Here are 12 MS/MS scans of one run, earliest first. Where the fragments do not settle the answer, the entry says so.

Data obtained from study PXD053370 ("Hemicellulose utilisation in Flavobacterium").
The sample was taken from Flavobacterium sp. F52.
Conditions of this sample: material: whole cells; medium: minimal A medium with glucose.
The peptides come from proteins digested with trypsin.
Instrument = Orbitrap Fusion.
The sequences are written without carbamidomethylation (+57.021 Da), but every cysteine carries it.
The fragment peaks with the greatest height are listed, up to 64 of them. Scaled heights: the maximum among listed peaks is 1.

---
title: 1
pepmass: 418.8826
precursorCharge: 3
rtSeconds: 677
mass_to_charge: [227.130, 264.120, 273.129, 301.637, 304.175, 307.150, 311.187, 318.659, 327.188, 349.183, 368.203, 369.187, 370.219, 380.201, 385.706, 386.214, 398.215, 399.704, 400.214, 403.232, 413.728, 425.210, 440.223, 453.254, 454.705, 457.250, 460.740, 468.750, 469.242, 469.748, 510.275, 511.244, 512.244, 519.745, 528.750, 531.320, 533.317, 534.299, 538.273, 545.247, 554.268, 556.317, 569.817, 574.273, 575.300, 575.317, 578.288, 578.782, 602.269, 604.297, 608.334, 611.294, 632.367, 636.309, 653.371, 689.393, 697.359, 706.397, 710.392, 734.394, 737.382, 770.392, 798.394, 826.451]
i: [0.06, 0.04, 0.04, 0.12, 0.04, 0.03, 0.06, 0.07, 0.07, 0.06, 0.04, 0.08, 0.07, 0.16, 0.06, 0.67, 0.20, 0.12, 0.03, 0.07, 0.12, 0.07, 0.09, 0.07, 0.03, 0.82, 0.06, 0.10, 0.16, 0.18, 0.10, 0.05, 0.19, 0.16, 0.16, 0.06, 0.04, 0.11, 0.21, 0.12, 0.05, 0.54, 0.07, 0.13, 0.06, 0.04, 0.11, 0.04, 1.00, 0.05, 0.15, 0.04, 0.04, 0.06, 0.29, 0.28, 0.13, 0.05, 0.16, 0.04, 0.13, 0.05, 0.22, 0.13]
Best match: VVEETGKYSSR
Probability: 0.90
Alternative assignments: n/a
Molecular formula: C53H87N15O20
Calculated monoisotopic mass: 1253.6252 Da
Cleavages seen: 6 of 10
Precursor neutral mass: 1253.626 Da
Stretches of unproven order: G6-K7, S9-R11
Assignments: y3 = 349.183; y4 = 512.244; y6 = 697.359; y7(2+) = 399.704; y9(2+) = 528.750; y10(2+) = 578.288; y9-H2O(2+) = 519.745

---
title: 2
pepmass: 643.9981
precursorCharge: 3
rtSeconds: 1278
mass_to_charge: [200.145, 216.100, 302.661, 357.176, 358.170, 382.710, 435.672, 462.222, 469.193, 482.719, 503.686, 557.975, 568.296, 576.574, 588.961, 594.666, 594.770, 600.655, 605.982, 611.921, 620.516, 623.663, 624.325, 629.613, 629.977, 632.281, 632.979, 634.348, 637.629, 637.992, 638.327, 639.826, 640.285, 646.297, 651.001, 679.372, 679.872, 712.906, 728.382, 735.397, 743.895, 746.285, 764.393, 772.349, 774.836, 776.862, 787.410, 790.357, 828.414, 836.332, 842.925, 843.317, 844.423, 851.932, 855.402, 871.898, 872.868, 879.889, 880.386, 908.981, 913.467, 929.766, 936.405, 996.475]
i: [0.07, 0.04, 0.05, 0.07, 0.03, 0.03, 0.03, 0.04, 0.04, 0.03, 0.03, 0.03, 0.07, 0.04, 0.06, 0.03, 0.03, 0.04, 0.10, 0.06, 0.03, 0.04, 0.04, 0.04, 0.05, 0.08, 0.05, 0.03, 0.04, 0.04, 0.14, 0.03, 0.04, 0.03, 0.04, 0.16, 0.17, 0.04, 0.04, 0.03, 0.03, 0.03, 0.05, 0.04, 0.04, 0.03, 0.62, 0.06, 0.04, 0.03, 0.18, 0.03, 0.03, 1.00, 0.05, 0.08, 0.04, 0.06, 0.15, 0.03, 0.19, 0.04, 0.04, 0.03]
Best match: NIESEPIRIDETTEKR
Probability: 0.90
Alternative assignments: n/a
Molecular formula: C80H136N24O31
Calculated monoisotopic mass: 1928.9803 Da
Cleavages seen: 6 of 15
Precursor neutral mass: 1928.972 Da
Stretches of unproven order: P6-E11, T12-R16
Assignments: y5 = 634.348; y11(2+) = 679.372; y12(2+) = 743.895; y13(2+) = 787.410; y14(2+) = 851.932; y15(3+) = 605.982; b3 = 357.176; y14-H2O(2+) = 842.925; prec-H2O(3+) = 637.992; prec-NH3(3+) = 638.327; y11(2+) M+1 = 679.872

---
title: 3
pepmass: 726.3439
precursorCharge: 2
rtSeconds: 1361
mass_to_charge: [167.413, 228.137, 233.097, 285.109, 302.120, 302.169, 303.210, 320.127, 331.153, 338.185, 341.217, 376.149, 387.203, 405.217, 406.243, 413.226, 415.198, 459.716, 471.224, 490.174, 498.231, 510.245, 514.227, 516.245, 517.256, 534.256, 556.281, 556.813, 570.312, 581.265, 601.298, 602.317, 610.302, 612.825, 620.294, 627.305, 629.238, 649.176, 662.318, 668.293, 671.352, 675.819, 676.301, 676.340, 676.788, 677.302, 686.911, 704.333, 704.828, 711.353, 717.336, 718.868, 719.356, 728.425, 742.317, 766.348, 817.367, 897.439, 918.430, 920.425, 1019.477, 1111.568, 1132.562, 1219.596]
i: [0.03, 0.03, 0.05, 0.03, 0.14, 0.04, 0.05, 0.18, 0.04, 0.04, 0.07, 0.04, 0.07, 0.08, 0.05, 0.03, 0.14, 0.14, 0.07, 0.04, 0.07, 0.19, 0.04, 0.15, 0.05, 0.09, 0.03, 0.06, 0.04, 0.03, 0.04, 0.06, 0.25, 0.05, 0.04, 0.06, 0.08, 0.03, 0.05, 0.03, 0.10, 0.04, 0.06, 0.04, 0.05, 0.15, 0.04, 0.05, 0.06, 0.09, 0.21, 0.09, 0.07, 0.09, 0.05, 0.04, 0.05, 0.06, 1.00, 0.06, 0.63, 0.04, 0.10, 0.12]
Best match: MSTLTDQHYIDK
Probability: 0.30
Alternative assignments: MTSLTDQHYIDK, probability 0.15
Two adjacent residues could be the other way round.
Precursor neutral mass: 1450.673 Da
Assignments under the best match: y7 = 918.430; y7(2+) = 459.716; y8 = 1019.477; y8(2+) = 510.245; y9 = 1132.562; b3 = 320.127; b5 = 534.256; b3-H2O = 302.120; b4-H2O = 415.198; b5-H2O = 516.245; prec-H2O(2+) = 717.336; STL internal = 302.169

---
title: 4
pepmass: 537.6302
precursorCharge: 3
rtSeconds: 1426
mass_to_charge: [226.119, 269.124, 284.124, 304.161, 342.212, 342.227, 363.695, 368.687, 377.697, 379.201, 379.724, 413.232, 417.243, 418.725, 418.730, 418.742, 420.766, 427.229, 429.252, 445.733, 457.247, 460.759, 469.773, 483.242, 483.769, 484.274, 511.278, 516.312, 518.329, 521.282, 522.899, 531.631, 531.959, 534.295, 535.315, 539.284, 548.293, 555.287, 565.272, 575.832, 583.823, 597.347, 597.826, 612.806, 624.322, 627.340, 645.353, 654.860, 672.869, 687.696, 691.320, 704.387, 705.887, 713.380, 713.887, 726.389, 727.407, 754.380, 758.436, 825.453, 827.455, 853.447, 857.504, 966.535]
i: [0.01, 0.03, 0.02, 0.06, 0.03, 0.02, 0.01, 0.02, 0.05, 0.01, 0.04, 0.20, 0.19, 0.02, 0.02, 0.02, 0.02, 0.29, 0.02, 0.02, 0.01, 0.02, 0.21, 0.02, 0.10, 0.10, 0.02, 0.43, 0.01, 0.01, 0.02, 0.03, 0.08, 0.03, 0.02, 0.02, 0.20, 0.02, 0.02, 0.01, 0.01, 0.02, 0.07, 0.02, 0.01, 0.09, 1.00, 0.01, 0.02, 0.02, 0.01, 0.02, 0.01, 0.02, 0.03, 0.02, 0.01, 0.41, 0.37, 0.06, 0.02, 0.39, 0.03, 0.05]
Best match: GKRPEGEVIEVLER
Probability: 0.50
Alternative assignments: GKRPEGEVIEVIER, probability 0.50
Mass alone cannot separate the I and L versions.
Precursor neutral mass: 1609.869 Da
Assignments under the best match: y2 = 304.161; y3 = 417.243; y4 = 516.312; y5 = 645.353; y6 = 758.436; y6(2+) = 379.724; y7 = 857.504; y7(2+) = 429.252; y12(2+) = 713.380; b3 = 342.227; b7 = 754.380; b7(2+) = 377.697; b8 = 853.447; b8(2+) = 427.229; b9 = 966.535; b9(2+) = 483.769; b10(2+) = 548.293; b11(2+) = 597.826; y5-H2O = 627.340; y12-H2O(2+) = 704.387; b7-H2O(2+) = 368.687; b10-H2O(2+) = 539.284; a7 = 726.389; a8 = 825.453; prec-H2O(3+) = 531.631; prec-NH3(3+) = 531.959; PEG internal = 284.124; b9(2+) M+1 = 484.274

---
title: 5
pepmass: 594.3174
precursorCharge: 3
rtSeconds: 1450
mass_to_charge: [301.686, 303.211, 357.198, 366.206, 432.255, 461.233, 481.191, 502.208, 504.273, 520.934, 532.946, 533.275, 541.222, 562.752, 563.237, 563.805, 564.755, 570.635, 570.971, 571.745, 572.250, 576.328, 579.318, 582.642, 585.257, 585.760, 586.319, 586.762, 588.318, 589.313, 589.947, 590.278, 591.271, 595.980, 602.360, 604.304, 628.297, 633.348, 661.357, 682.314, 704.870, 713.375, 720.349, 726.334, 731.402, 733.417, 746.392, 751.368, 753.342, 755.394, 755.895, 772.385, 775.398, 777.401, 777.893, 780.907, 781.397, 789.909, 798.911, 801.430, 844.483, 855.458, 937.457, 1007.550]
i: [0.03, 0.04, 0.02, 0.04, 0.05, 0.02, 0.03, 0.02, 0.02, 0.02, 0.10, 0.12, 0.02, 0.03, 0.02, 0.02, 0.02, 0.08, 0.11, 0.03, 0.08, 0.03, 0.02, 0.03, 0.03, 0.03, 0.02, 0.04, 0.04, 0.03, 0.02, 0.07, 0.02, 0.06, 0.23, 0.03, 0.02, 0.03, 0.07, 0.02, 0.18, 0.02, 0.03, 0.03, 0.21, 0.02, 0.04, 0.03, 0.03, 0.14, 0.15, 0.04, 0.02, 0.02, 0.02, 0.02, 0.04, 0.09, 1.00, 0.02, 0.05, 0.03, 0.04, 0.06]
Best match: SISTSGKEFLEGIEKR
Probability: 0.90
Alternative assignments: n/a
Molecular formula: C77H129N21O27
Calculated monoisotopic mass: 1779.9367 Da
Cleavages seen: 6 of 15
Precursor neutral mass: 1779.930 Da
Stretches of unproven order: S1-K7, E8-F9, G12-I13, K15-R16
Assignments: y2 = 303.211; y3 = 432.255; y5 = 602.360; y5(2+) = 301.686; y6 = 731.402; y6(2+) = 366.206; y7 = 844.483; b7 = 661.357; b9 = 937.457; y6-H2O(2+) = 357.198; b8-H2O = 772.385; prec-H2O(3+) = 588.318

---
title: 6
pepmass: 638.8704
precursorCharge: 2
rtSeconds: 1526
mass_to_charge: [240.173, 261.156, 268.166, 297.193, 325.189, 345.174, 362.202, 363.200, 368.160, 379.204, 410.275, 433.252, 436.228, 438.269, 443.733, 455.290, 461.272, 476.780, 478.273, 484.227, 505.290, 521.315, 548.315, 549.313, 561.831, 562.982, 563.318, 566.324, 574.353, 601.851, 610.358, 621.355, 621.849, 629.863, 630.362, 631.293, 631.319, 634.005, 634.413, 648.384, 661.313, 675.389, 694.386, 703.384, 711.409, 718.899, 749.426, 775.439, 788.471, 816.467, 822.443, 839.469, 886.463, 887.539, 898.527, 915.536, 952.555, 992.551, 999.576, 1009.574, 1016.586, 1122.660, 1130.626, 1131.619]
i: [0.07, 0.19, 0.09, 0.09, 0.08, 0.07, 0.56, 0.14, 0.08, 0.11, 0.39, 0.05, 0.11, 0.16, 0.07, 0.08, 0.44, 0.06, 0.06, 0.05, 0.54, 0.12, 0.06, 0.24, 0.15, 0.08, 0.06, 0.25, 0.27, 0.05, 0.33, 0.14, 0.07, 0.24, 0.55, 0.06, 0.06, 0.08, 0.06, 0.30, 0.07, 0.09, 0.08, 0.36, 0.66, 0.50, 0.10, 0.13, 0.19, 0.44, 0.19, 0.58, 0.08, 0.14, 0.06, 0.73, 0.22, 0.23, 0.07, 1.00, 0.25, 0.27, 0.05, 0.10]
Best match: GPIGLQHLVTNK
Probability: 0.99
Alternative assignments: n/a
Molecular formula: C57H97N17O16
Calculated monoisotopic mass: 1275.7299 Da
Cleavages seen: 11 of 11
Precursor neutral mass: 1275.726 Da
Stretches of unproven order: none
Assignments: y2 = 261.156; y3 = 362.202; y4 = 461.272; y5 = 574.353; y6 = 711.409; y7 = 839.469; y8 = 952.555; y8(2+) = 476.780; y9 = 1009.574; y9(2+) = 505.290; y10 = 1122.660; y10(2+) = 561.831; y11(2+) = 610.358; b3 = 268.166; b4 = 325.189; b5 = 438.269; b6 = 566.324; b7 = 703.384; b8 = 816.467; b9 = 915.536; b10 = 1016.586; b11 = 1130.626; y3-NH3 = 345.174; y6-NH3 = 694.386; y7-NH3 = 822.443; y9-NH3 = 992.551; y11-NH3(2+) = 601.851; b6-H2O = 548.315; a3 = 240.173; a4 = 297.193; a5 = 410.275; a7 = 675.389; a8 = 788.471; a9 = 887.539; prec-H2O(2+) = 629.863; prec-NH3(2+) = 630.362; LQH internal = 379.204; GLQH internal = 436.228; QHLV internal = 478.273

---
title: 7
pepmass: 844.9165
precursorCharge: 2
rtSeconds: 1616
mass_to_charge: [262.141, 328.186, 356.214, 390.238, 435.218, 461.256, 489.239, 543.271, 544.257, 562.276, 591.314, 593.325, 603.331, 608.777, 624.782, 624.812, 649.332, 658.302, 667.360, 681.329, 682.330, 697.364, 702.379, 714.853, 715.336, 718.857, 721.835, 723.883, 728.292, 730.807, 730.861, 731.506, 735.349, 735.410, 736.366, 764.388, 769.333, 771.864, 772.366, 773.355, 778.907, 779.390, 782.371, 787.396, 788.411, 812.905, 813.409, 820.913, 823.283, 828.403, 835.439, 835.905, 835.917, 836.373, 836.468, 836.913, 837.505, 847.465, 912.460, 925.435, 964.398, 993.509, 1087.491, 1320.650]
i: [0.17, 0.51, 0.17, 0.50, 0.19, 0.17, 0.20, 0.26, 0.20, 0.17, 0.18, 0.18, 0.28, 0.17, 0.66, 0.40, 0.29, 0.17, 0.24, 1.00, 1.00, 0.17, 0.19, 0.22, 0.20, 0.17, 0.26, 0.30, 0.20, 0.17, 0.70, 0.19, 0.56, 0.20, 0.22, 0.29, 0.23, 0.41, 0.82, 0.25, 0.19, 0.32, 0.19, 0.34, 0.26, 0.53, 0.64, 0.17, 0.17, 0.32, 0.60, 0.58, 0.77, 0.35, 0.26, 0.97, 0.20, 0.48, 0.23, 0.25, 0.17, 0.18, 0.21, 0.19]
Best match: DIVLGEHFEQMKDK
Probability: 0.99
Alternative assignments: n/a
Molecular formula: C74H117N19O24S
Calculated monoisotopic mass: 1687.8240 Da
Cleavages seen: 9 of 13
Precursor neutral mass: 1687.818 Da
Stretches of unproven order: G5-H7, F8-E9, Q10-M11
Assignments: y2 = 262.141; y3 = 390.238; y5 = 649.332; y7 = 925.435; y10(2+) = 624.782; y11(2+) = 681.329; y12(2+) = 730.861; y13(2+) = 787.396; b3 = 328.186; b7 = 764.388; b13(2+) = 771.864; y13-NH3(2+) = 778.907; prec-H2O(2+) = 835.917

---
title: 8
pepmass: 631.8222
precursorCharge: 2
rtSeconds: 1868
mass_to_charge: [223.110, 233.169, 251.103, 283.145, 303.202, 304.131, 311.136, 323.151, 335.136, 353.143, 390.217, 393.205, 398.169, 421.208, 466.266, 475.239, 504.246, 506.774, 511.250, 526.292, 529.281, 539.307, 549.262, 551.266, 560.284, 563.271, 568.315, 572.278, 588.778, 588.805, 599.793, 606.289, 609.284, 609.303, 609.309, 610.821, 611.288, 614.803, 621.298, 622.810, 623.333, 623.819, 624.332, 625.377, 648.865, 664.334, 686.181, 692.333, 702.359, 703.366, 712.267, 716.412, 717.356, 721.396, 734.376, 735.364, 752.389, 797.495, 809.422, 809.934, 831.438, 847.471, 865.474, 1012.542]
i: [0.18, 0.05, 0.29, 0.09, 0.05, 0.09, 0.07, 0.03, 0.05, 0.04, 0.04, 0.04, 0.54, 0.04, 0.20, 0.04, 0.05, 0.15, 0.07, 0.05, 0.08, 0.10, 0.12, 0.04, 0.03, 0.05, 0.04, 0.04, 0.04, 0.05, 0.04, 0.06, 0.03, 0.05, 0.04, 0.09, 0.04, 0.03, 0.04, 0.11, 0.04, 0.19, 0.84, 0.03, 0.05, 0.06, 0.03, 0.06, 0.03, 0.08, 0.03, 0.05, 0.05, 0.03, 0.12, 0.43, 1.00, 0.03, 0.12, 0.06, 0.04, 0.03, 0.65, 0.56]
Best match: SYFLQGTYVGK
Probability: 0.99
Alternative assignments: n/a
Molecular formula: C60H87N13O17
Calculated monoisotopic mass: 1261.6343 Da
Cleavages seen: 6 of 10
Precursor neutral mass: 1261.630 Da
Stretches of unproven order: S1-Y2, G6-T7, V9-K11
Assignments: y3 = 303.202; y4 = 466.266; y6 = 624.332; y7 = 752.389; y8 = 865.474; y9 = 1012.542; y9(2+) = 506.774; b2 = 251.103; b3 = 398.169; b4 = 511.250; y7-H2O = 734.376; y7-NH3 = 735.364; y8-H2O = 847.471; b5-H2O = 621.298; a2 = 223.110; prec-H2O(2+) = 622.810; YF-CO internal = 283.145; YF internal = 311.136; GTYV internal = 421.208

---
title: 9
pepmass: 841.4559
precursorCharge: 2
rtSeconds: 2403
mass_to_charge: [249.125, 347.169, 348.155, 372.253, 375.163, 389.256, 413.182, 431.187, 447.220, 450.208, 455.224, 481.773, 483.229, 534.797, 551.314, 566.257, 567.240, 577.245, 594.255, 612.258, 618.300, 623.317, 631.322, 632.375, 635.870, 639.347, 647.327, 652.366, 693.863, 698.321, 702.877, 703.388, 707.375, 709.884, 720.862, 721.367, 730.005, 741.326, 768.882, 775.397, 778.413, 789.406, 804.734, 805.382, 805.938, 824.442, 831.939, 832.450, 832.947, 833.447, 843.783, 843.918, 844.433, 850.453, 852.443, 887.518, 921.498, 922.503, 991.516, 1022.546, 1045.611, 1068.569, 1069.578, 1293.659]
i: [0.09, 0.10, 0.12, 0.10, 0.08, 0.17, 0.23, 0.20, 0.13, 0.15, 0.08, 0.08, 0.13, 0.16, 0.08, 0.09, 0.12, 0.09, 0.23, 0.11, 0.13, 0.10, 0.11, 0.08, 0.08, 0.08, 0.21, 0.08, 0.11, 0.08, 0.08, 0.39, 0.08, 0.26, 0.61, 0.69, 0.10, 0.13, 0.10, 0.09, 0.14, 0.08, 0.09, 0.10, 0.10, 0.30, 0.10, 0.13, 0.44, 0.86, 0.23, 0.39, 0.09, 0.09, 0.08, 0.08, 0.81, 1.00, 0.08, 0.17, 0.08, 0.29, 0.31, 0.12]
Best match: KLFPAFQNLYLDGR
Probability: 0.90
Alternative assignments: n/a
Molecular formula: C80H120N20O20
Calculated monoisotopic mass: 1680.8988 Da
Cleavages seen: 5 of 13
Precursor neutral mass: 1680.897 Da
Stretches of unproven order: K1-L2, P4-Q7, N8-L9, Y10-L11, D12-R14
Assignments: y3 = 347.169; y5 = 623.317; y7 = 850.453; y11 = 1293.659; y11(2+) = 647.327; y12(2+) = 720.862; b3 = 389.256; prec-H2O(2+) = 832.450; prec-NH3(2+) = 832.947; y12(2+) M+1 = 721.367; prec-NH3(2+) M+1 = 833.447

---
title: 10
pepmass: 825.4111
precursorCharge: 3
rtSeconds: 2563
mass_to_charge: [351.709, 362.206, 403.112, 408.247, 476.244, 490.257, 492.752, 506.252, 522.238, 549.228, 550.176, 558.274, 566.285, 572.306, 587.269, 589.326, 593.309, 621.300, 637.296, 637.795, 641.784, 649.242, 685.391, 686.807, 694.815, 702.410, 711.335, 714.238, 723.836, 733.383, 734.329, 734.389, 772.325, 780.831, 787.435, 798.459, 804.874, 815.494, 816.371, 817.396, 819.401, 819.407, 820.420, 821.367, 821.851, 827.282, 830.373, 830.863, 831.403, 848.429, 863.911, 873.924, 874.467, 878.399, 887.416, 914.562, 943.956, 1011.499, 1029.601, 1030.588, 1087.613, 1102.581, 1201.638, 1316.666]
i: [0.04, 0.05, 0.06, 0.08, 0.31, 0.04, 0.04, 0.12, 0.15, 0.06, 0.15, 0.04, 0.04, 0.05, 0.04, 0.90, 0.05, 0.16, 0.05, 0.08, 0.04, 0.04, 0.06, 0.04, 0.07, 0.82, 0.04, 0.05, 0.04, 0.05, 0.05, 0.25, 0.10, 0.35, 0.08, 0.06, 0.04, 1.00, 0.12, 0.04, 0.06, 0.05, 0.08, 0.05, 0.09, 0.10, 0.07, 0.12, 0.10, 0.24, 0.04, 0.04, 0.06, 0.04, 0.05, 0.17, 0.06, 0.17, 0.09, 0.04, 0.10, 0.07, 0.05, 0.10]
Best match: MFKDVINYFDDGDVLILNNTK
Probability: 0.99
Alternative assignments: n/a
Molecular formula: C112H172N26O35S
Calculated monoisotopic mass: 2473.2199 Da
Cleavages seen: 15 of 20
Precursor neutral mass: 2473.211 Da
Stretches of unproven order: M1-D4, N19-K21
Assignments: y3 = 362.206; y4 = 476.244; y5 = 589.326; y6 = 702.410; y6(2+) = 351.709; y7 = 815.494; y7(2+) = 408.247; y8 = 914.562; y9 = 1029.601; y11 = 1201.638; y12 = 1316.666; b4 = 522.238; b5 = 621.300; b6 = 734.389; b7 = 848.429; b8 = 1011.499; b8(2+) = 506.252; b10(2+) = 637.296; b11(2+) = 694.815; b13(2+) = 780.831; b14(2+) = 830.373; y5-NH3 = 572.306; y6-NH3 = 685.391; y7-NH3 = 798.459; b7-NH3 = 831.403; b13-NH3(2+) = 772.325; b14-H2O(2+) = 821.367; b14-NH3(2+) = 821.851; b15-NH3(2+) = 878.399; a5 = 593.309; prec-H2O(3+) = 819.407
Probably co-isolated: YGDGGVDLSPIADLMK (2+), giving b6 = 549.228; y7 = 787.435; y8 = 874.467; y10 = 1102.581

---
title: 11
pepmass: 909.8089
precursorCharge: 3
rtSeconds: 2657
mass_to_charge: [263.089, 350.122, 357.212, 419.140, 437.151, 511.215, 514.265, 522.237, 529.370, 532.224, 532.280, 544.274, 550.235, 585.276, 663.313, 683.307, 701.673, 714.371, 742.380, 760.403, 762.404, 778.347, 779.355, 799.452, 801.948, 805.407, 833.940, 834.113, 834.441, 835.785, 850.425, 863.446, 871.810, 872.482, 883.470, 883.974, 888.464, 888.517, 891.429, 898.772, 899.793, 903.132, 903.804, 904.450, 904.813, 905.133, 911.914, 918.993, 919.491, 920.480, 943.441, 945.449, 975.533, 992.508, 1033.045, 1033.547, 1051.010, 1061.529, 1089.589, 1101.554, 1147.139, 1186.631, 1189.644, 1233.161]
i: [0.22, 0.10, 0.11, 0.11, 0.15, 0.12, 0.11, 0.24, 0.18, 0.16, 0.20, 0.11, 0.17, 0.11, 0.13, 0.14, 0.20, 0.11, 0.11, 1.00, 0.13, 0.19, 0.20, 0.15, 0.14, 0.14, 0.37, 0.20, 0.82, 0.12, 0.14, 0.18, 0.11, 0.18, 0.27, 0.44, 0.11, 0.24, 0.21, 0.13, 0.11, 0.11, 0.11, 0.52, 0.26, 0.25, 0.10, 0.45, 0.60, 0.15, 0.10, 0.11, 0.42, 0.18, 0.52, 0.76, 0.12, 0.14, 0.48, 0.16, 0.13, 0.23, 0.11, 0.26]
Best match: MMSSLLDLAVFPGNQGGPLM(+15.99)HIIAAK
Probability: 0.90
Alternative assignments: n/a
Molecular formula: C121H199N31O34S3
Calculated monoisotopic mass: 2726.3958 Da
Cleavages seen: 11 of 25
Precursor neutral mass: 2726.405 Da
Stretches of unproven order: P12-L19, M20-K26
Assignments: y7 = 799.452; y15(2+) = 760.403; y16(2+) = 833.940; y17(2+) = 883.470; y18(2+) = 918.993; y19(2+) = 975.533; y20(2+) = 1033.045; y21(2+) = 1089.589; y23(2+) = 1189.644; y24(2+) = 1233.161; b2 = 263.089; b3 = 350.122; b4 = 437.151; b5 = 550.235; b6 = 663.313; b7 = 778.347; b8 = 891.429; b10 = 1061.529; b4-H2O = 419.140; b5-H2O = 532.224; a5 = 522.237; prec-H2O(3+) = 903.804; y17(2+) M+1 = 883.974; y18(2+) M+1 = 919.491; y20(2+) M+1 = 1033.547

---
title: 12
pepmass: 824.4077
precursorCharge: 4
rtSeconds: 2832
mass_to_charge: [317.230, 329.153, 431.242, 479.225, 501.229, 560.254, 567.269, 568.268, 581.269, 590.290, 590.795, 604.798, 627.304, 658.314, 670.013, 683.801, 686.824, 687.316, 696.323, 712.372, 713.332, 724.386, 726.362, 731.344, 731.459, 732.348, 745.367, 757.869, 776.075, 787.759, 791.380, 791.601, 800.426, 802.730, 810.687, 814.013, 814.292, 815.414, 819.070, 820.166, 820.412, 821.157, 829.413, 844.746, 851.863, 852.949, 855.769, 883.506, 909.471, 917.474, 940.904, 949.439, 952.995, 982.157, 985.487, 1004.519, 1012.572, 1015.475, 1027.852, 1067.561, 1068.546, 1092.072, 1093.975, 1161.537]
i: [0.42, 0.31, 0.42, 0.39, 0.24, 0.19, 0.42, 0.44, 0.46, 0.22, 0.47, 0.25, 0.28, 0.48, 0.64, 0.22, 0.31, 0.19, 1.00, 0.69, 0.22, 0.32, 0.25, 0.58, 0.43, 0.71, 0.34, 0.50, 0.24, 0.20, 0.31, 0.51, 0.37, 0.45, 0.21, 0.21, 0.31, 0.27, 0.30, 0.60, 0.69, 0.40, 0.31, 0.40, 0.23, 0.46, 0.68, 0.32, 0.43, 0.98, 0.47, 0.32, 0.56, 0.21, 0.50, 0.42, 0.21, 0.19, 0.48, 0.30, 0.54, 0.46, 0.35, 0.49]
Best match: DTTGKDLPEGFQTAEFLLEHGFLDFITPR
Probability: 0.90
Alternative assignments: n/a
Molecular formula: C151H224N36O47
Calculated monoisotopic mass: 3293.6245 Da
Cleavages seen: 7 of 28
Precursor neutral mass: 3293.602 Da
Stretches of unproven order: D1-L7, P8-E9, G10-F11, Q12-T13, F16-F22, L23-R29
Assignments: y7(2+) = 431.242; y14(2+) = 852.949; y15(2+) = 917.474; y16(2+) = 952.995; y18(2+) = 1067.561; b7 = 731.344; b9(2+) = 479.225; b11 = 1161.537; b11(2+) = 581.269; b7-H2O = 713.332; b13-H2O(2+) = 686.824; b13-NH3(2+) = 687.316; prec-NH3(4+) = 820.166; prec-NH3(4+) M+1 = 820.412